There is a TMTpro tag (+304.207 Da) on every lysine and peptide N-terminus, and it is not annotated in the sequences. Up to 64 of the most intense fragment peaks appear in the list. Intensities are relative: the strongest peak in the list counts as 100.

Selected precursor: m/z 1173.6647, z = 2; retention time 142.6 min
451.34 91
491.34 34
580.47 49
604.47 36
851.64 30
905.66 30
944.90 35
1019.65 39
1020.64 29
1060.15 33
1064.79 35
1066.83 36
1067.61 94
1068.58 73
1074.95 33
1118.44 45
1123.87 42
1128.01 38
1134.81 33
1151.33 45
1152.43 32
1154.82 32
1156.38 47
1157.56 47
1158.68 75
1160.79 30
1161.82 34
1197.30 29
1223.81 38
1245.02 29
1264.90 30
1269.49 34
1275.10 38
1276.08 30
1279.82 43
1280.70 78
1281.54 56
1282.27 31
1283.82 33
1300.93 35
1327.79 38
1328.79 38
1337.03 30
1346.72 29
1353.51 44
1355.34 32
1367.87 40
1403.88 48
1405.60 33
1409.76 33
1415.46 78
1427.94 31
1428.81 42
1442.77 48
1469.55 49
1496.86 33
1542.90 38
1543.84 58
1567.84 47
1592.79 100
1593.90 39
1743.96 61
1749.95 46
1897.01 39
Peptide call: WISLTNFISEATVEK - 99%
Mods: only the fixed ones | Theoretical neutral mass: 2345.3128 Da | Mass error: +0.9 ppm | Bond coverage: 9 of 14 | Organism: Homo sapiens | Measured neutral mass: 2345.315 Da
Interpreted peaks:
1067.61	y7
451.34	y1
1068.58	y7 M+1
580.47	y2
1279.82	b8
1019.65	b6
1327.79	y9
1328.79	y9 M+1
1542.90	y11
604.47	b2
491.34	b1
851.64	y5
905.66	b5
1020.64	b6 M+1

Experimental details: The sample material stems from Homo sapiens. Proteins were proteolysed with trypsin. Mass spectrometer Orbitrap Fusion Lumos, fragmentation CID. Fragment m/z values are accurate only to about 0.5.